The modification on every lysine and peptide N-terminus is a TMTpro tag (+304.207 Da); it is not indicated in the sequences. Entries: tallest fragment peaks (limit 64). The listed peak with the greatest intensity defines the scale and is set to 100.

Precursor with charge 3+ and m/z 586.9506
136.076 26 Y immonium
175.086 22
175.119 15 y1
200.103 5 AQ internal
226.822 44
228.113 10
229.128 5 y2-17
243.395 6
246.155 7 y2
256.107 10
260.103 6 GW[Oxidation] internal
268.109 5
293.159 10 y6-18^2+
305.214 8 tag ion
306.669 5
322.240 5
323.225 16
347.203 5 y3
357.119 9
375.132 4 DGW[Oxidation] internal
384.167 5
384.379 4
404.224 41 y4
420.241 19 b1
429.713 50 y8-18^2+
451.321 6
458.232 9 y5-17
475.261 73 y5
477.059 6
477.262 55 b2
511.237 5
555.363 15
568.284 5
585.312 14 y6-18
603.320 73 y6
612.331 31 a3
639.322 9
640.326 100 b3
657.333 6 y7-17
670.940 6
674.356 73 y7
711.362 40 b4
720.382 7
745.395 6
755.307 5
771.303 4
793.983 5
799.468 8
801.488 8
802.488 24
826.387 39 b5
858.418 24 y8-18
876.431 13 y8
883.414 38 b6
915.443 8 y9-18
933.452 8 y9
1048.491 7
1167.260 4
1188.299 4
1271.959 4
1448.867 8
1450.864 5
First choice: DGYADGW[Oxidation]AQAGTAR - 90%
Modified residues: oxidation on W7; Monoisotopic mass: 1757.8294 Da; Matched intensity: 73%; Backbone bonds with an ion: 13 of 13; Measured neutral mass: 1757.830 Da; Residues whose order the peaks leave open: none

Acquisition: Enzymatic digestion was performed using trypsin. Acquisition was done on Orbitrap Fusion Lumos.